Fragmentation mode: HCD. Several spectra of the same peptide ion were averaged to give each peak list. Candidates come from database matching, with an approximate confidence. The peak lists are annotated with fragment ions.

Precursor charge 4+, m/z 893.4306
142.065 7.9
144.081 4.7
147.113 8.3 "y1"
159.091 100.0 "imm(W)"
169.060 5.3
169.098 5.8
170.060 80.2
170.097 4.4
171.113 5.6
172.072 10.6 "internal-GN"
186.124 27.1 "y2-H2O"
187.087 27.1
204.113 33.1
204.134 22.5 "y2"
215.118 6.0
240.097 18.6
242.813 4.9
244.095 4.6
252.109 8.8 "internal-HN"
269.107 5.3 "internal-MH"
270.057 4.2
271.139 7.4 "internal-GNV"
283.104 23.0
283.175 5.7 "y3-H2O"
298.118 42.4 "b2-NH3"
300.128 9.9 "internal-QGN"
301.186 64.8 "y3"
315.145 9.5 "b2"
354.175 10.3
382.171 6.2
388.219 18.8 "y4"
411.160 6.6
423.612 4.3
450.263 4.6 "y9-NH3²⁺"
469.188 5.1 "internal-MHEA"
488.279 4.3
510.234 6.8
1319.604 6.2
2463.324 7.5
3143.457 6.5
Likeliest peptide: WQQGNVFSC[Carbamidomethyl]SVMHEALHNHYTQKSLSLSPGK (confidence 0.60)